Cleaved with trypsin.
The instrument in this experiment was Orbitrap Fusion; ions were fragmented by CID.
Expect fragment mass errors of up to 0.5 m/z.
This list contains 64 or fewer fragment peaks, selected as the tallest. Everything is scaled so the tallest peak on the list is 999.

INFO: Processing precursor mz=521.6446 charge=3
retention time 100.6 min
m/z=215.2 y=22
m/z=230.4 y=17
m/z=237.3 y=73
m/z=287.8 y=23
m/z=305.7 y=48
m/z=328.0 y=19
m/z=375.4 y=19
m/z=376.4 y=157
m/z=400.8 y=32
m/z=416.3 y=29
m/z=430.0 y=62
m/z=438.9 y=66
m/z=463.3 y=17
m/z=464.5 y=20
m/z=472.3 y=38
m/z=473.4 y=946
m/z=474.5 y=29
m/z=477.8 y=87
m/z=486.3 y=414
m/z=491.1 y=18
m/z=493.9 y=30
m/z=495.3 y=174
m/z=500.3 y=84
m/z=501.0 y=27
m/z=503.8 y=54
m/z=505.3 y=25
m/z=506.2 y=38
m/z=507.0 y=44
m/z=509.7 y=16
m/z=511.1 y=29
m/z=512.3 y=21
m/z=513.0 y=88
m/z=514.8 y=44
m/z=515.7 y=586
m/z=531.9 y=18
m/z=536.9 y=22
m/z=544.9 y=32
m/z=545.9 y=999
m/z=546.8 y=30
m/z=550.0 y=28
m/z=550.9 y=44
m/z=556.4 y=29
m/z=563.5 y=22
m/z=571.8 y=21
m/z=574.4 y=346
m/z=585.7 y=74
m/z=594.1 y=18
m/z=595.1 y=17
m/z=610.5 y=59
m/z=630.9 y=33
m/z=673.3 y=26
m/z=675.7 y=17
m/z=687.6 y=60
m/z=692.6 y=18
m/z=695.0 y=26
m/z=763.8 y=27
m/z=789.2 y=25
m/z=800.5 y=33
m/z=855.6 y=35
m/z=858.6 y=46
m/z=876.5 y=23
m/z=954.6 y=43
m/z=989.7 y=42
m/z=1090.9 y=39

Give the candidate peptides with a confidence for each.
[TMT6plex]-DALM[Oxidation]ISLTPK[TMT6plex]
Assignment confidence: secure
Other possibilities: none

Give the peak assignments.
376.4 = y1 | 473.4 = y2 | 237.3 = y2++ | 574.4 = y3 | 287.8 = y3++ | 687.6 = y4 | 416.3 = b2 | 876.5 = b6 | 438.9 = b6++ | 989.7 = b7 | 495.3 = b7++ | 545.9 = b8++ | 858.6 = b6-H2O | 486.3 = b7-H2O++ | 515.7 = p-H2O+++ | 474.5 = y2 13C

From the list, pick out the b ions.
b2, b6, b7 and b8.

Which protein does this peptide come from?
Ig gamma-3 chain C region (P03987), residues 131 to 140 (not unique: other genes encoding it, 1).

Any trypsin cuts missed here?
Count: 0.

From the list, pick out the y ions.
y1, y2, y3 and y4.